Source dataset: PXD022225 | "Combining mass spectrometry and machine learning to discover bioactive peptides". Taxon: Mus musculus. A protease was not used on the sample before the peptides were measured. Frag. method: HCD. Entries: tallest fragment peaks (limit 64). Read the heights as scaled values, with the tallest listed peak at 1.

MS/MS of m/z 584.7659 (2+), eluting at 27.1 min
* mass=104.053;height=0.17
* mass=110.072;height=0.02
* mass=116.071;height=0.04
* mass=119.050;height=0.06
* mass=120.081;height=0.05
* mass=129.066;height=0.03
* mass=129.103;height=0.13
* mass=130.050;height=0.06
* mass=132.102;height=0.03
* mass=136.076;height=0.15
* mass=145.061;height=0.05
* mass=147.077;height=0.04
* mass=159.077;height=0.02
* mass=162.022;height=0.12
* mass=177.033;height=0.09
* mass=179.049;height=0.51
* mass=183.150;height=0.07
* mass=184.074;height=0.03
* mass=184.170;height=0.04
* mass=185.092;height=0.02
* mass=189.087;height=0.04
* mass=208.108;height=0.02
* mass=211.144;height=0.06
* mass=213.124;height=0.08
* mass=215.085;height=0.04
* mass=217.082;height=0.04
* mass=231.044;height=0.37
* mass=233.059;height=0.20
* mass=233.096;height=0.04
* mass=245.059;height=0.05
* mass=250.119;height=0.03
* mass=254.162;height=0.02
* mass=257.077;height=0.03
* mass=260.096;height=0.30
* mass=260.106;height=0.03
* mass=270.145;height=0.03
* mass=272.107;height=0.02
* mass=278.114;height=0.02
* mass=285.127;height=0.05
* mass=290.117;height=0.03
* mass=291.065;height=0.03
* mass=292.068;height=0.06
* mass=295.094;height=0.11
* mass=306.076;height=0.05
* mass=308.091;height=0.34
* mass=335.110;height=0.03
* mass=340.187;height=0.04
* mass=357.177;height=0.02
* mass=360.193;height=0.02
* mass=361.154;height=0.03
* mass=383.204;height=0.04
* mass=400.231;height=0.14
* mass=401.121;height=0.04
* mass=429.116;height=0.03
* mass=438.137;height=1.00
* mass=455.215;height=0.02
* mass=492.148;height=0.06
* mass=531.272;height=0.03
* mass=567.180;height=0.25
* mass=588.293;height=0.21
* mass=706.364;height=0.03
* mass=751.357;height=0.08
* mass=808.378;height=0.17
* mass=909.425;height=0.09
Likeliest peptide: AGMTGYGMPRQ - 99%
Formula: C48H77N15O15S2 | Calculated mass: 1167.5165 Da | Mass error: +0.6 ppm | Share of listed intensity explained: 22% | Residues the ladder does not order: A1-G2, P9-R10
Peak assignments: immonium M (104.053), b2 (129.066), y1-NH3 (130.050), immonium Y (136.076), y1 (147.077), b3 (260.106), internal GMT-H2O (272.107), internal GYG (278.114), internal GMT (290.117), b4 (361.154), y3-NH3 (383.204), y3 (400.231), y8++ (455.215), y4 (531.272), y5 (588.293), y6 (751.357), y7 (808.378), y8 (909.425)